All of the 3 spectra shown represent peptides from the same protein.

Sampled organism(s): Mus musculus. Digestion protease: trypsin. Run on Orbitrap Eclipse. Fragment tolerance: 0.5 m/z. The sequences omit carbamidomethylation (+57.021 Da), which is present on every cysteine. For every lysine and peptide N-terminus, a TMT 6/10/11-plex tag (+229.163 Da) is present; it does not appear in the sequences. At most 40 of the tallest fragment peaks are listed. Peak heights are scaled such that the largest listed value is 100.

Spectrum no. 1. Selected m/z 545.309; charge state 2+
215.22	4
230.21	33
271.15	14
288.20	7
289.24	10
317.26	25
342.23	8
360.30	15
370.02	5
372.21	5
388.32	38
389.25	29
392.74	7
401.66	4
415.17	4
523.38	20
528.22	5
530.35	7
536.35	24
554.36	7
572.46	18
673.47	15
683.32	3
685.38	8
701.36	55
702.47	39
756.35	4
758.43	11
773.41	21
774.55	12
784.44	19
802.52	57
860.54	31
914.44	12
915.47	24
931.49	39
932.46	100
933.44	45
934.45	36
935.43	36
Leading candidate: SAPSETLR, probability 99%
Fragment assignments: 271.15 is y2-NH3 | 288.20 is y2 | 289.24 is a1 | 317.26 is b1 | 360.30 is a2 | 372.21 is y3-NH3 | 388.32 is b2 | 536.35 is precursor-H2O 2+ | 554.36 is b4-H2O | 572.46 is b4 | 673.47 is a5 | 683.32 is b5-H2O | 685.38 is y6-NH3 | 701.36 is b5 | 702.47 is y6 | 756.35 is y7-NH3 | 773.41 is y7 | 774.55 is y7 isotope | 784.44 is b6-H2O | 802.52 is b6 | 915.47 is b7

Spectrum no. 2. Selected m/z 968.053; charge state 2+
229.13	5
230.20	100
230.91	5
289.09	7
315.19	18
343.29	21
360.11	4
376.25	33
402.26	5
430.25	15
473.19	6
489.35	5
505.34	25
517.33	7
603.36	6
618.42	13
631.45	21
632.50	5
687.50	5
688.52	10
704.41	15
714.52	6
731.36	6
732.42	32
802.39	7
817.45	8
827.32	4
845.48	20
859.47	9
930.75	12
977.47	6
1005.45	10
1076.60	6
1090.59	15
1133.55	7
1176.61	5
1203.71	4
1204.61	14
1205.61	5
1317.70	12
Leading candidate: LSSNTICAGALIEK, probability 99%
Fragment assignments: 315.19 is a1 | 343.29 is b1 | 376.25 is y1 | 402.26 is a2 | 430.25 is b2 | 489.35 is a3 | 505.34 is y2 | 517.33 is b3 | 603.36 is a4 | 618.42 is y3 | 631.45 is b4 | 632.50 is b4 isotope | 704.41 is a5 | 731.36 is y4 | 732.42 is b5 | 802.39 is y5 | 817.45 is a6 | 827.32 is b6-H2O | 845.48 is b6 | 859.47 is y6 | 930.75 is y7 | 977.47 is a7 | 1005.45 is b7 | 1076.60 is b8 | 1090.59 is y8 | 1133.55 is b9 | 1176.61 is a10 | 1203.71 is y9 | 1204.61 is b10 | 1205.61 is b10 isotope | 1317.70 is b11

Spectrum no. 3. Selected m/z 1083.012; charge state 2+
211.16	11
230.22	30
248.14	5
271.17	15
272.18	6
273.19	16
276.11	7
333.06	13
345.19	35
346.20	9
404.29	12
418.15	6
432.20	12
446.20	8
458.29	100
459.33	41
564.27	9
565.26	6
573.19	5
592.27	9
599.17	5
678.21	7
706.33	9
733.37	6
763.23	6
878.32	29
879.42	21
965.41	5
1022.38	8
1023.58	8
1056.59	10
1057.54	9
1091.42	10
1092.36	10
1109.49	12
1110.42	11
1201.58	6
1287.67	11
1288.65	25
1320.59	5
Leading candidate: DSCNGDSGSPLLCDGILR, probability 99%
Fragment assignments: 271.17 is y2-NH3 | 345.19 is b1 | 404.29 is a2 | 432.20 is b2 | 458.29 is y4 | 459.33 is y4 isotope | 564.27 is a3 | 573.19 is y5 | 592.27 is b3 | 678.21 is a4 | 706.33 is b4 | 733.37 is y6 | 763.23 is b5 | 878.32 is b6 | 879.42 is b6 isotope | 965.41 is b7 | 1022.38 is b8 | 1056.59 is y9 | 1091.42 is b9-H2O | 1092.36 is b9-NH3 | 1109.49 is b9 | 1287.67 is y12

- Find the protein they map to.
  Granzyme A (Gzma, P11032).

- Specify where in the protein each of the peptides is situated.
  LSSNTICAGALIEK (48-61), SAPSETLR (159-166), DSCNGDSGSPLLCDGILR (205-222).

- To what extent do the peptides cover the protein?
  Coverage = 40/260 residues = 15%.